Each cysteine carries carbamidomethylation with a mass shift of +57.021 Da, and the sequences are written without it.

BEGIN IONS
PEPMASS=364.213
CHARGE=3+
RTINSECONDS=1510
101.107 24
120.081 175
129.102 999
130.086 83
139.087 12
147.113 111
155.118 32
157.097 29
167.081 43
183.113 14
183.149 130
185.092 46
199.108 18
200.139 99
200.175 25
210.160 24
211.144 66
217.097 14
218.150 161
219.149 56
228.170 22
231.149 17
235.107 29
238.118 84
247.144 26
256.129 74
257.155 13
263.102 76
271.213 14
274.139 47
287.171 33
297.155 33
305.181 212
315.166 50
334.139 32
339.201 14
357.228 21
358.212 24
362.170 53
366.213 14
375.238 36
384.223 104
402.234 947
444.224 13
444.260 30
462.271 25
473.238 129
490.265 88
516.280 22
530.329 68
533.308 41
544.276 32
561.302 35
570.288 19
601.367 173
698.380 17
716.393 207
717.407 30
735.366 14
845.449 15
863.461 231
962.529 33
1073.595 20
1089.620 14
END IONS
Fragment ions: y_1 = 147.113, y_2 = 218.150, y_3 = 305.181, y_4 = 402.234, y_5 = 530.329, y_6 = 601.367, y_7 = 716.393, y_8 = 863.461, y_9 = 962.529, b_2 = 228.170, b_3 = 375.238, b_4 = 490.265, b_5 = 561.302, y_1-H2O = 129.102, y_1-NH3 = 130.086, y_2-H2O = 200.139, y_3-H2O = 287.171, y_4-H2O = 384.223, y_5-NH3++ = 257.155, y_7-H2O = 698.380, y_8-H2O = 845.449, b_2-H2O = 210.160, b_2-NH3 = 211.144, b_3-H2O = 357.228, b_4-NH3 = 473.238, b_5-NH3 = 544.276, a_1 = 101.107, a_2 = 200.175, a_4 = 462.271, a_5 = 533.308, precursor-H2O+++ = 358.212, internal-PS-CO = 157.097, internal-PS-H2O = 167.081, internal-PS = 185.092, internal-VF-CO = 219.149, internal-FD-CO = 235.107, internal-PSA-H2O = 238.118, internal-VF = 247.144, internal-PSA = 256.129, internal-FD = 263.102, internal-DAK = 315.166, internal-FDA = 334.139, internal-VFD = 362.170, imm(F) = 120.081
Proposed sequence: KVFDAKPSAK, very strong
PTMs: none; Elemental formula: C50H83N13O14; Calculated monoisotopic mass: 1089.6182 Da; Explained intensity: 90%; Cleavages seen: 9 of 9; Protein match: Heterogeneous nuclear ribonucleoprotein L-like (HNRNPLL, Q8WVV9); Species: Homo sapiens; Precursor neutral mass: 1089.617 Da; Order not fixed by the main ion series: none

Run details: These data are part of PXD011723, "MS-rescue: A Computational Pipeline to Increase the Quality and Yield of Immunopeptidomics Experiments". The specimen is from Homo sapiens. Recorded for this sample: strain: Jurkat; material: cells; health: T-cell acute lymphoblastic leukemia; treatment: lysis with Triton X-100; dose: 0.113% (w/v); detergent concentration: high relative to critical micelle concentration; extract: HLA class I immunoprecipitation (W6/32); fraction: pooled odd fractions. Peptides analyzed as is, no protease digest. The instrument used was Orbitrap Fusion Lumos.